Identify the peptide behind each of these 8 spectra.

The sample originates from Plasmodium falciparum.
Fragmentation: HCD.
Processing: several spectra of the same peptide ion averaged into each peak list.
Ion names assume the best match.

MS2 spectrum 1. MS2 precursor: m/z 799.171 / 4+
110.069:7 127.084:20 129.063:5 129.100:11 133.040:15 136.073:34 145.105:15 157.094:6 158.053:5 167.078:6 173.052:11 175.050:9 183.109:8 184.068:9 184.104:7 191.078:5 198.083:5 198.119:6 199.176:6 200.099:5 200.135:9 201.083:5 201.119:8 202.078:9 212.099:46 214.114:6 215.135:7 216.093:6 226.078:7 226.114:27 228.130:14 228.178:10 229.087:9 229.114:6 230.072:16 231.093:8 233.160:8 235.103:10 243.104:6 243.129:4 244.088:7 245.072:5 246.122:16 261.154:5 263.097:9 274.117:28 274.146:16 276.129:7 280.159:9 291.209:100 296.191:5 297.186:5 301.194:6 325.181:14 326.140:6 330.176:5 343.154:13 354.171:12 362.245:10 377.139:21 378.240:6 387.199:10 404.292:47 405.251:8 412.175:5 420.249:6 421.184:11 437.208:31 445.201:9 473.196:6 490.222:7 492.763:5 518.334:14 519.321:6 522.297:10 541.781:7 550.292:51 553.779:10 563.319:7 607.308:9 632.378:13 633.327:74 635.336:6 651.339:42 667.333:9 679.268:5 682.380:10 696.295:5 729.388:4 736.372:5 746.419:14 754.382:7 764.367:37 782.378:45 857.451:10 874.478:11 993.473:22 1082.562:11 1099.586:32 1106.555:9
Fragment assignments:
y1 +K[iTRAQ4plex]	291.209
y2 +I	404.292
y3 +N	518.334
y4 +N	632.378
y5 +N	746.419
y6 +Q	874.478
y8 +PQ	1099.586
b1 +[iTRAQ4plex]-E	274.146
b2 +Y	437.208
b3 +I	550.292
b4 +T	651.339
b5 +M	782.378
b7 +PN	993.473
b8 +I	1106.555
y5-NH3	729.388
y6-NH3	857.451
y8-NH3	1082.562
y8-NH3²⁺	541.781
b4-H2O	633.327
b5-H2O	764.367
a3	522.297
a5	754.382
int(PN-CO)	184.104
int(PQ-CO)	198.119
int(NI-CO)	200.135
int(ND-CO)	202.078
int(PN)	212.099
int(IT)	215.135
int(PQ)	226.114
int(NI)	228.130
int(NN)	229.087
int(ND)	230.072
int(FL-CO)	233.160
int(DF-CO)	235.103
int(QN)	243.104
int(LC[Carbamidomethyl]-CO)	246.122
int(FL)	261.154
int(DF)	263.097
int(LC[Carbamidomethyl])	274.117
int(PNI)	325.181
int(IND)	343.154
int(PQQ)	354.171
int(NDF)	377.139
int(LC[Carbamidomethyl]L)	387.199
int(FLC[Carbamidomethyl])	421.184
int(INDF)	490.222
int(PNIIND)	667.333
int(PQQNNN)	696.295
immonium C(cam)	133.040
immonium Y	136.073
intact tag	145.105
Possible sequences: {"[iTRAQ4plex]-EYITMPNIINDFLC[Carbamidomethyl]LLPQQNNNIK[iTRAQ4plex]": 0.99}
Chemical formula: C137[13C]6H229N35[15N]2O41S2
Share of listed intensity explained: 74%
Order not fixed by the main ion series: P6-N7, I9-L16, P17-Q18

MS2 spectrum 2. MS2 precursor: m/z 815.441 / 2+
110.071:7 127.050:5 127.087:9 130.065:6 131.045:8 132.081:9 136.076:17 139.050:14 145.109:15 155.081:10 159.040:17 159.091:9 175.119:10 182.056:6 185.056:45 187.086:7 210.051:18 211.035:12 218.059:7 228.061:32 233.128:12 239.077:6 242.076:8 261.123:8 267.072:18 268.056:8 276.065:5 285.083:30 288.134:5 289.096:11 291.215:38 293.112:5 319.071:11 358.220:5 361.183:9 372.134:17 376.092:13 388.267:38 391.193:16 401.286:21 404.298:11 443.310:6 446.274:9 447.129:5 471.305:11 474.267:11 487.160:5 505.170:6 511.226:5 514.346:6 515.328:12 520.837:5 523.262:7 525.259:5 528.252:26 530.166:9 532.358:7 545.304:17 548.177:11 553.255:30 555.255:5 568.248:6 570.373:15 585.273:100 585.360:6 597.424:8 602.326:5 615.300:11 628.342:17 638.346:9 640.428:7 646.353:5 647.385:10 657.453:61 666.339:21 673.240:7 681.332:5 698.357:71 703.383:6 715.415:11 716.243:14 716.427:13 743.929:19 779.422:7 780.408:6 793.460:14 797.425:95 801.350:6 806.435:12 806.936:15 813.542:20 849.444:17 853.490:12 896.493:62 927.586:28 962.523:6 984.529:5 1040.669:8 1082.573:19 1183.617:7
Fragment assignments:
y1 +R	175.119
y3 +II	401.286
y6 +SLD	716.427
y7 +H	853.490
y8 +M	984.529
b2 +[iTRAQ4plex]-ES	361.183
b3 +L	474.267
b4 +A	545.304
b5 +T	646.353
b10²⁺	615.300
b5-H2O	628.342
a3	446.274
parent-H2O²⁺	806.435
immonium H	110.071
intact tag	145.109
parent-H2O²⁺ iso1	806.936
Possible sequences: {"[iTRAQ4plex]-ESLATMHSLDIIR": 0.90}
Chemical formula: C67[13C]3H120N19[15N]O22S
Share of listed intensity explained: 12%
Order not fixed by the main ion series: E1-S2, S8-D10

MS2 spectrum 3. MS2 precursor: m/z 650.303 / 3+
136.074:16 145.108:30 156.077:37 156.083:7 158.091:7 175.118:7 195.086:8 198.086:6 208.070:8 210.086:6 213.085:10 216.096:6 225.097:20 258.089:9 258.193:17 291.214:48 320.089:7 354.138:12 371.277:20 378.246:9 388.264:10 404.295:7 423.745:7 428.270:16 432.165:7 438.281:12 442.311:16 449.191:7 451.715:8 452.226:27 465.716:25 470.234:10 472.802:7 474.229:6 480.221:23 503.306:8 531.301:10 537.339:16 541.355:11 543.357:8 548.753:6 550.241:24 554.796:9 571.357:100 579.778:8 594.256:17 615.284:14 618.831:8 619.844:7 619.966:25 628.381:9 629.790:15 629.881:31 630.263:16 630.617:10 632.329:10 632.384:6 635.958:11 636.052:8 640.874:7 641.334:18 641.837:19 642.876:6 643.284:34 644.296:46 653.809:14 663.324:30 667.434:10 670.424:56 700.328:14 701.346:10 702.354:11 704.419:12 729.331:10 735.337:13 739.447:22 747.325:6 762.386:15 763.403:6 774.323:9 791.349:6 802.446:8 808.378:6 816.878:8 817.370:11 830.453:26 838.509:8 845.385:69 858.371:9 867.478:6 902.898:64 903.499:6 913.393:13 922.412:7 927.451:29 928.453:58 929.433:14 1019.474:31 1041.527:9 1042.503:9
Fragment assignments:
y1 +R	175.118
y3 +NC[Carbamidomethyl]	449.191
y3²⁺	225.097
y4 +T	550.241
y5 +L	663.324
y6 +V	762.386
y7 +C[Carbamidomethyl]	922.412
y8 +P	1019.474
y10²⁺ +MR	653.809
y11²⁺ +Y	735.337
y12²⁺ +Y	816.878
y13²⁺ +G	845.385
b3 +[iTRAQ4plex]-DGY	480.221
b4 +Y	643.284
b5 +M	774.323
b6²⁺ +R	465.716
b8²⁺ +PC[Carbamidomethyl]	594.256
b10²⁺ +VL	700.328
y1-NH3	158.091
y3-NH3	432.165
y9-NH3²⁺	579.778
b6-NH3	913.393
a3	452.226
a4	615.284
parent-H2O³⁺	644.296
int(PC[Carbamidomethyl]VL)	470.234
int(C[Carbamidomethyl]VLT)	474.229
immonium Y	136.074
intact tag	145.108
y12²⁺ iso1	817.370
Possible sequences: {"[iTRAQ4plex]-DGYYMRPC[Carbamidomethyl]VLTNC[Carbamidomethyl]R": 0.99}
Chemical formula: C79[13C]3H129N24[15N]O24S3
Share of listed intensity explained: 34%
Order not fixed by the main ion series: N12-C13

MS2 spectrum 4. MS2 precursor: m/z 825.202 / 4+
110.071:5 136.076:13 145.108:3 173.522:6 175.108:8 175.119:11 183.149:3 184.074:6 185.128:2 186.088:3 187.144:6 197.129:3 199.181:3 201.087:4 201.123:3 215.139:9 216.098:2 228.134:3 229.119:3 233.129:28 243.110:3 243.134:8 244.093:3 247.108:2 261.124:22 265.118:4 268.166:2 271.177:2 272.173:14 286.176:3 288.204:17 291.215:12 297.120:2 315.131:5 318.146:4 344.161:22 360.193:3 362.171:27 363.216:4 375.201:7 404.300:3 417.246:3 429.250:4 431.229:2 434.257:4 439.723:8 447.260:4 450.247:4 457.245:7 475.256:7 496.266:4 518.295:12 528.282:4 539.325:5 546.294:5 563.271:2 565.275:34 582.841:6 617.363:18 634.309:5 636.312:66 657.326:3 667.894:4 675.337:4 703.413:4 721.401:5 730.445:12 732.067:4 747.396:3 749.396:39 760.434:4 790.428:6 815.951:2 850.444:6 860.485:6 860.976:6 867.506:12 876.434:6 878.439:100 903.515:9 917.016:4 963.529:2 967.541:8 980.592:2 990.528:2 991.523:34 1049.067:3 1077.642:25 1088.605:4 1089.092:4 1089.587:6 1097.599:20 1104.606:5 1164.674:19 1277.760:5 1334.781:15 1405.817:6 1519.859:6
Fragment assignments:
y1 +R	175.119
y2 +L	288.204
y3 +E	417.246
y4 +T	518.295
y5 +V	617.363
y6 +I	730.445
y7 +H	867.506
y7²⁺	434.257
y8 +L	980.592
y9 +P	1077.642
y9²⁺	539.325
y10 +S	1164.674
y10²⁺	582.841
y11 +L	1277.760
y12 +G	1334.781
y12²⁺	667.894
y13 +A	1405.817
y13²⁺	703.413
y14 +N	1519.859
y14²⁺	760.434
y17²⁺ +LAE	917.016
y18²⁺ +T	967.541
y19²⁺ +Y	1049.067
y20²⁺ +P	1097.599
y20³⁺	732.067
b2 +[iTRAQ4plex]-AF	363.216
b3 +S	450.247
b4 +D	565.275
b5 +A	636.312
b6 +L	749.396
b7 +E	878.439
b8 +L	991.523
b9 +I	1104.606
y2-NH3	271.177
y15-H2O²⁺	815.951
y20-NH3²⁺	1089.092
a6	721.401
a7	850.444
a8	963.529
int(AL)	185.128
int(NA)	186.088
int(TL-CO)	187.144
int(TL-H2O)	197.129
int(AE)	201.087
int(LS)	201.123
int(TL)	215.139
int(EN-CO)	216.098
int(PY-CO)	233.129
int(NAG)	243.110
int(LE)	243.134
int(EN)	244.093
int(YT-H2O)	247.108
int(PY)	261.124
int(YT)	265.118
int(TLA-H2O)	268.166
int(TLA)	286.176
int(AEN-H2O)	297.120
int(AEN)	315.131
int(PYT-H2O)	344.161
int(PYT)	362.171
int(IPYT)	475.256
int(PYTLA)	546.294
int(PYTLAE)	675.337
immonium H	110.071
immonium Y	136.076
intact tag	145.108
y20-NH3²⁺ iso1	1089.587
Possible sequences: {"[iTRAQ4plex]-AFSDALELIPYTLAENAGLSPLHIVTELR": 0.99}
Chemical formula: C148[13C]3H241N36[15N]O45
Share of listed intensity explained: 82%
Order not fixed by the main ion series: A1-F2, L13-E15

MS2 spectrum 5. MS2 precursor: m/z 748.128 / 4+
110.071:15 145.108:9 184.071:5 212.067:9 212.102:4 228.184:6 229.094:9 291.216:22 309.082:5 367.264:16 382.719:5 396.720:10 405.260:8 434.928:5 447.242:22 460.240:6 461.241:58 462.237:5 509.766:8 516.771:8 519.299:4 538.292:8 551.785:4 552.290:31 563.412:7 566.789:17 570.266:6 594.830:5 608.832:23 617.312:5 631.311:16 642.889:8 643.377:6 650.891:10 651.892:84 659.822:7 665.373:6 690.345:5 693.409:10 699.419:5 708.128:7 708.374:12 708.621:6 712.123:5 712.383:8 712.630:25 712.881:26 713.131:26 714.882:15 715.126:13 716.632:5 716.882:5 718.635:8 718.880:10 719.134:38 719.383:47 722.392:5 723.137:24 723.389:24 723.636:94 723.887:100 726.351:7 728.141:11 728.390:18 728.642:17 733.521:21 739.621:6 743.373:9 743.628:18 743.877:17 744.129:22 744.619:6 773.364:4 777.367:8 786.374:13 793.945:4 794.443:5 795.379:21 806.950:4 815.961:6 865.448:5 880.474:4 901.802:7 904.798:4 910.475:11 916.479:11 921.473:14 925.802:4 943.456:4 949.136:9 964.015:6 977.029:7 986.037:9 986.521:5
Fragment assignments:
y1 +K[iTRAQ4plex]	291.216
y2 +K[iTRAQ4plex]	563.412
y4 +GI	733.521
y4²⁺	367.264
y9²⁺	651.892
y9³⁺	434.928
y16³⁺	690.345
b5²⁺	396.720
b6 +E	921.473
b6²⁺	461.241
b7²⁺ +P	509.766
b8²⁺ +N	566.789
b9²⁺ +E	631.311
b10²⁺ +G	659.822
y9-H2O²⁺	642.889
y9-NH3²⁺	643.377
y10-H3PO4²⁺	693.409
y13-H3PO4²⁺	815.961
y16-H3PO4²⁺	986.037
b13-H3PO4²⁺	795.379
parent-H3PO4⁴⁺	723.636
parent-H2O⁴⁺	743.628
parent-NH3⁴⁺	743.877
int(PSRND)	570.266
intact tag	145.108
parent-H3PO4⁴⁺ iso1	723.887
parent-NH3⁴⁺ iso1	744.129
Possible sequences: {"[iTRAQ4plex]-GGTK[iTRAQ4plex]C[Carbamidomethyl]EPNEGSTT[Phospho]PSRNDGIK[iTRAQ4plex]K[iTRAQ4plex]": 0.85}
Chemical formula: C109[13C]12H206N35[15N]4O44PS
Share of listed intensity explained: 47%
Order not fixed by the main ion series: G1-C5, S11-T13, P14-D18, G19-I20

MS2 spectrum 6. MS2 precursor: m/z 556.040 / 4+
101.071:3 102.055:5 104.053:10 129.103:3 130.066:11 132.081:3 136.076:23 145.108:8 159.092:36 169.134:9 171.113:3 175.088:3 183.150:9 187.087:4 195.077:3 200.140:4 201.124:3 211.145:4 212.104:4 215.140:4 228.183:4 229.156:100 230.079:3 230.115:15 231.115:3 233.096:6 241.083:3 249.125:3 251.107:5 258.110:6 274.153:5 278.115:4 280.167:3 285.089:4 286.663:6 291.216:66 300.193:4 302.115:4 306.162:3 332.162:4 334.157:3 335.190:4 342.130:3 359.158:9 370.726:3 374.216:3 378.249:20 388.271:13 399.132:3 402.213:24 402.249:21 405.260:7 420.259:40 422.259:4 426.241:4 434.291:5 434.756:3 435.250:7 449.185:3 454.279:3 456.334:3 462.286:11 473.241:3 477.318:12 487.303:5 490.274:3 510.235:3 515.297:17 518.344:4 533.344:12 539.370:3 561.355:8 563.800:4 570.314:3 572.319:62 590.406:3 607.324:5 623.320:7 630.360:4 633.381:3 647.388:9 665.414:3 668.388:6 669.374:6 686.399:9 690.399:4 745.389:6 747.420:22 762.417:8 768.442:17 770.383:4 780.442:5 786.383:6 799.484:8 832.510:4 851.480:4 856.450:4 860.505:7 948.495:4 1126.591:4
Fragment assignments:
y1 +K[iTRAQ4plex]	291.216
y2 +E	420.259
y3 +L	533.344
y4 +N	647.388
y5 +D	762.417
y6 +W	948.495
b1 +[iTRAQ4plex]-E	274.153
b2 +Q	402.213
b3 +L	515.297
b4 +G	572.319
b5 +P	669.374
b6 +V	768.442
b9 +TQE	1126.591
y2-H2O	402.249
y4-NH3	630.360
y5-NH3	745.389
b7-H2O	851.480
a2	374.216
a3	487.303
int(TQE)	359.158
int(PVTQ)	426.241
int(FWD)	449.185
immonium Q	101.071
immonium E	102.055
immonium W	159.092
intact tag	145.108
Possible sequences: {"[iTRAQ4plex]-EQLGPVTQEFWDNLEK[iTRAQ4plex]": 0.99}
Chemical formula: C95[13C]6H153N23[15N]2O31
Share of listed intensity explained: 43%
Order not fixed by the main ion series: T7-E9

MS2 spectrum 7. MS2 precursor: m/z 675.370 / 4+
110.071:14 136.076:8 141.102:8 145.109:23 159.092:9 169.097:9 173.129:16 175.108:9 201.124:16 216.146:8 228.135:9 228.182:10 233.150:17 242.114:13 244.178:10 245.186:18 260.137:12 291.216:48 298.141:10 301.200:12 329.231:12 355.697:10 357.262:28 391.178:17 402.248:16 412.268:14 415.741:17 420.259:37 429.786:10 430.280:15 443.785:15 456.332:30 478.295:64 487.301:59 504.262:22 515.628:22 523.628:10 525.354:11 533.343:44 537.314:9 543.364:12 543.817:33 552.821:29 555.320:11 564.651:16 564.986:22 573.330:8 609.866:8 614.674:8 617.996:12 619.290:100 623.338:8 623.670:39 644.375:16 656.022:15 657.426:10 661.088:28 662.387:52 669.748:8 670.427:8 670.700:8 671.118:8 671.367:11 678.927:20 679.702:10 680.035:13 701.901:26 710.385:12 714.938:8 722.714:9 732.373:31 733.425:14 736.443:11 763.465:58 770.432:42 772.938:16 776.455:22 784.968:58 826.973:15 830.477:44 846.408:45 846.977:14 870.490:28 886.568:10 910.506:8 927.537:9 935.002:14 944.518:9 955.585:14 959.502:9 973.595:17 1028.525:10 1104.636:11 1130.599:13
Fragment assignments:
y1 +K[iTRAQ4plex]	291.216
y2 +E	420.259
y3 +I	533.343
y4 +E	662.387
y5 +A	733.425
y6 +P	830.477
y6²⁺	415.741
y7 +N	944.518
y8 +W	1130.599
y9²⁺ +K[iTRAQ4plex]	701.901
y10²⁺ +H	770.432
y11²⁺ +I	826.973
y12²⁺ +S	870.490
b1 +[iTRAQ4plex]-D	260.137
b2 +M	391.178
b3 +I	504.262
b4 +D	619.290
b5 +I	732.373
b7 +NL	959.502
b11³⁺	523.628
b13²⁺ +WN	935.002
b13³⁺	623.670
b14³⁺ +P	656.022
b15³⁺ +A	679.702
b16³⁺ +E	722.714
y2-H2O	402.248
y4-H2O	644.375
b8-H2O	1028.525
parent-NH3⁴⁺	671.118
int(PA-CO)	141.102
int(PA)	169.097
int(LS-CO)	173.129
int(LS)	201.124
int(IN)	228.135
int(PAE)	298.141
int(K[iTRAQ4plex]WN)	573.330
int(HK[iTRAQ4plex]WN)	710.385
immonium H	110.071
immonium W	159.092
intact tag	145.109
parent-NH3⁴⁺ iso1	671.367
b15³⁺ iso1	680.035
Possible sequences: {"[iTRAQ4plex]-DMIDINLSIHK[iTRAQ4plex]WNPAEIEK[iTRAQ4plex]": 0.99}
Chemical formula: C113[13C]9H196N29[15N]3O34S
Share of listed intensity explained: 48%
From protein: High molecular weight rhoptry protein 2 (RhopH2, C0H571)
Protein's organism: Plasmodium falciparum
Order not fixed by the main ion series: N6-L7

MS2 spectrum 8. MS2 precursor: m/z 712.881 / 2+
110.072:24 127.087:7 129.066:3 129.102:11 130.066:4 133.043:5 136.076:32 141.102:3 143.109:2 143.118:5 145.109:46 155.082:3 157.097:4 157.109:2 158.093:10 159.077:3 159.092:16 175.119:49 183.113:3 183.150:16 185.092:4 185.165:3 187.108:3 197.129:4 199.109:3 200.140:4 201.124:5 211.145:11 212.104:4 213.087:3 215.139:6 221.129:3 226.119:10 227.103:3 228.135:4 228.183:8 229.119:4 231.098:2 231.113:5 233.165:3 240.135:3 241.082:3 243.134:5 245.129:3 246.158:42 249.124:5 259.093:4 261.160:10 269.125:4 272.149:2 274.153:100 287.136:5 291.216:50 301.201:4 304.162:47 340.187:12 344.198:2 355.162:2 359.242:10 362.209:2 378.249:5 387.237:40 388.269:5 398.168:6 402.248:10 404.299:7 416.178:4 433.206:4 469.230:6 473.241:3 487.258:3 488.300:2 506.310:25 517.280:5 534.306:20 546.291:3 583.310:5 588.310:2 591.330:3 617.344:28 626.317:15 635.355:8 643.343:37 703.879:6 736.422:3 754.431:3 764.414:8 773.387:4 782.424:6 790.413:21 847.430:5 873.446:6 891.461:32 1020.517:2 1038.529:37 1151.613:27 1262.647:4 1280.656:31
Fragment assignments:
y1 +R	175.119
y2 +E	304.162
y3 +E	433.206
y4 +I	546.291
y5 +P	643.343
y6 +F	790.413
y7 +T	891.461
y8 +F	1038.529
y9 +I	1151.613
b1 +[iTRAQ4plex]-E	274.153
b2 +I	387.237
b3 +F	534.306
b4 +T	635.355
b5 +F	782.424
y1-H2O	157.109
y1-NH3	158.093
y2-NH3	287.136
y3-NH3	416.178
y5-NH3	626.317
y6-NH3	773.387
y7-H2O	873.446
y8-H2O	1020.517
b4-H2O	617.344
b5-H2O	764.414
a1	246.158
a2	359.242
a3	506.310
a5	754.431
parent-H2O²⁺	703.879
int(PI-CO)	183.150
int(PI)	211.145
int(IE-CO)	215.139
int(FT-CO)	221.129
int(EE-CO)	231.098
int(FT-H2O)	231.113
int(IF-CO)	233.165
int(EE-H2O)	241.082
int(IE)	243.134
int(FP)	245.129
int(FT)	249.124
int(EE)	259.093
int(IF)	261.160
int(PIE)	340.187
int(IFT-H2O)	344.198
int(IFT)	362.209
int(PIEE)	469.230
int(FPIE)	487.258
intact tag	145.109
Possible sequences: {"[iTRAQ4plex]-EIFTFPIEER": 0.99}
Chemical formula: C64[13C]3H101N14[15N]O19
Share of listed intensity explained: 68%
Order not fixed by the main ion series: none